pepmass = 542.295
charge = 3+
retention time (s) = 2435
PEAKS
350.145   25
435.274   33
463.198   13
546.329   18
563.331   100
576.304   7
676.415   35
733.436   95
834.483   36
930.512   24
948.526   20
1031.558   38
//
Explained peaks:
435.274,y3
563.331,y4
676.415,y5
733.436,y6
834.483,y7
948.526,y8
576.304,b5
930.512,y8-H2O
1031.558,y9-H2O
Candidates:
#1 FSDLLTNTGIQFLR: 0.99
Modified residues: none; Bonds covered: 7 of 13; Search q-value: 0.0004

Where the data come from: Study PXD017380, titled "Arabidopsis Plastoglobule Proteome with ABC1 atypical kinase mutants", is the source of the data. Sample from Arabidopsis thaliana. Sample details: strain: Col-0; time: 2.5 weeks growth; medium: soil, 16 hour photoperiod. Proteolysis: trypsin. MS instrument: Q Exactive.